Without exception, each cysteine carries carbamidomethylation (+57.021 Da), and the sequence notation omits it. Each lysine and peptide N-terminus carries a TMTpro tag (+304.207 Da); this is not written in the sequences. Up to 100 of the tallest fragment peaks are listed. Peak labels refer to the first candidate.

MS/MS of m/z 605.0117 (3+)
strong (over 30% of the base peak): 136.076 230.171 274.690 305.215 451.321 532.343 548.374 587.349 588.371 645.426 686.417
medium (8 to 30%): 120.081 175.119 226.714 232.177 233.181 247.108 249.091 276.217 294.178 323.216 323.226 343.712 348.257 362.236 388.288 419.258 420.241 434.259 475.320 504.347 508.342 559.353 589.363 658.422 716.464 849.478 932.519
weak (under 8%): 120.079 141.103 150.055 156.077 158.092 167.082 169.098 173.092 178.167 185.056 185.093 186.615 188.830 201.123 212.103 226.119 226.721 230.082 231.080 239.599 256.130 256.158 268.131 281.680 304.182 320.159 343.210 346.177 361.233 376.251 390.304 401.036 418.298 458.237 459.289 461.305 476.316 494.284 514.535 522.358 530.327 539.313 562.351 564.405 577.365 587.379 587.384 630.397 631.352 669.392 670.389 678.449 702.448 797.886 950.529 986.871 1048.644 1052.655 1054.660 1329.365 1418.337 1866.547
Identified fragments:
| m/z | ion |
|---|---|
| 136.076 | imm Y |
| 141.103 | internal AP-CO |
| 169.098 | internal AP |
| 226.119 | internal PQ |
| 231.080 | internal TM(ox)-H2O |
| 249.091 | internal TM(ox) |
| 274.690 | y2^2 |
| 305.215 | whole tag |
| 323.216 | y3^2 |
| 362.236 | b1 |
| 451.321 | y1 |
| 459.289 | b2 |
| 548.374 | y2 |
| 559.353 | a3 |
| 587.349 | b3 |
| 645.426 | y3 |
| 658.422 | a4 |
| 669.392 | b4-NH3 |
| 686.417 | b4 |
| 716.464 | y4 |
| 849.478 | b5 |
| 932.519 | b6-H2O |
| 950.529 | b6 |
Hits:
* GPQVYTM(ox)APPK - 99%
Formula: C70[13C]14H135N15[15N]4O22S
Calculated mass: 1812.0101 Da
Precursor error: +1.8 ppm
Intensity explained: 52%
Backbone bonds with an ion: 10 of 10
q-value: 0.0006
Order taken from the database: none

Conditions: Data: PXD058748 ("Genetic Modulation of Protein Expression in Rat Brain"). This sample is of Rattus norvegicus origin. Conditions of this sample: material: whole brain. Digested with trypsin. Run on Orbitrap Fusion, fragmented with HCD.